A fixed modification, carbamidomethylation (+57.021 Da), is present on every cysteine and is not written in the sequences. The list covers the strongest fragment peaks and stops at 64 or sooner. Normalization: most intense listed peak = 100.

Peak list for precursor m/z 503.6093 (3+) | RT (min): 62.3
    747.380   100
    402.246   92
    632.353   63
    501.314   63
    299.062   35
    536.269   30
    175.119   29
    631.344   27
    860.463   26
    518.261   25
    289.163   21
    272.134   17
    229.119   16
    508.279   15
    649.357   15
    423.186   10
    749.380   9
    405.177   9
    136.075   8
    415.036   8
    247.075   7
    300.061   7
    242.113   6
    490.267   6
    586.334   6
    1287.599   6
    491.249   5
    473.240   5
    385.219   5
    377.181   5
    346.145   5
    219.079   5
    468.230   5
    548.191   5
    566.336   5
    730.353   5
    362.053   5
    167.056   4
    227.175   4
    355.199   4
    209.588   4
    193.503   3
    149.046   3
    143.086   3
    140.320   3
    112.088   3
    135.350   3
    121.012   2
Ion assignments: 175.119 = y1 +R, 289.163 = y2 +N, 402.246 = y3 +L, 501.314 = y4 +V, 632.353 = y5 +M, 747.380 = y6 +D, 860.463 = y7 +I, 423.186 = b4, 536.269 = b5 +I, 649.357 = b6 +L, 272.134 = y2-NH3, 385.219 = y3-NH3, 730.353 = y6-NH3, 242.113 = b3-H2O, 405.177 = b4-H2O, 518.261 = b5-H2O, 631.344 = b6-H2O, 508.279 = a5, 219.079 = int(DM-CO), 227.175 = int(IL), 229.119 = int(ID), 247.075 = int(DM), 346.145 = int(DMV), 473.240 = int(LIDM), 112.088 = imm(R-NH3), 136.075 = imm(Y)
Possible peptides: {"TGTYILIDMVLNR": 0.99}
Precursor error: -0.5 ppm; Protein: Receptor-type tyrosine-protein phosphatase-like N (PTPRN, Q16849); Position in protein: 916-928; Taxon: Homo sapiens; Order taken from the database: T1-Y4

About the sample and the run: The sample is from Homo sapiens. The sample was digested using trypsin. Method used for fragmentation: HCD.